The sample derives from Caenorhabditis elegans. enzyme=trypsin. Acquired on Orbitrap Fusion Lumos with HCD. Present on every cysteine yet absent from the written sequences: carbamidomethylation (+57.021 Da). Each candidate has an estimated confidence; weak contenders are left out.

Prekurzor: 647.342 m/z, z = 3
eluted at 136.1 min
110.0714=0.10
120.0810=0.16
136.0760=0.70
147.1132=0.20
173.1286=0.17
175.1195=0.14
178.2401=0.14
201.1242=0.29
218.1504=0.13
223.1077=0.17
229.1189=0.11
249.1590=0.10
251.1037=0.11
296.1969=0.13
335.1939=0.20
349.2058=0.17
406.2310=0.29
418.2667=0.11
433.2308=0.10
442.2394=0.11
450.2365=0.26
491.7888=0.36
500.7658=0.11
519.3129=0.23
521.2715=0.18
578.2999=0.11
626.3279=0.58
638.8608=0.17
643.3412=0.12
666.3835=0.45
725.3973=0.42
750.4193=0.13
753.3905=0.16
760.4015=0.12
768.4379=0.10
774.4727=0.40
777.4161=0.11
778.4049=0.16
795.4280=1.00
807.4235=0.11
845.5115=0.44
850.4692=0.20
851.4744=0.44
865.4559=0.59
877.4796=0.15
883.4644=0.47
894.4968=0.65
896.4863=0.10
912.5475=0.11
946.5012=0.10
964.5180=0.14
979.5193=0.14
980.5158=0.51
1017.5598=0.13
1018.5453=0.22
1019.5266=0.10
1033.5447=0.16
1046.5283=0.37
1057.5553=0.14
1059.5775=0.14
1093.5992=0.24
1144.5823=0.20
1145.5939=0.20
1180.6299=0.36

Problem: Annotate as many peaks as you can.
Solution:
795.43: y7
136.08: imm. Y
894.50: y8
865.46: b9-H2O
626.33: b6
883.46: b9
666.38: y6
725.40: b7
1046.53: b10
201.12: internal-VE-CO
406.23: y4
519.31: y5
335.19: y3
1145.59: b11
147.11: y1
1144.58: y10
223.11: internal-SY-CO
120.08: imm. F
778.40: y7-NH3
1057.56: y9
251.10: internal-SY
229.12: internal-VE
442.24: b9 2+
777.42: y7-H2O
433.23: b9-H2O 2+

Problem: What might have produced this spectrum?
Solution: LGRPSDVASYVEFLASTK (99%)

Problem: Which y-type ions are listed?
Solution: y1, y3, y4, y5, y6, y7, y8, y9 and y10.

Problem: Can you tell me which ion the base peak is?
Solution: m/z 795.4280 is labelled y7, which refers to the last 7 residues (EFLASTK), charge 1+.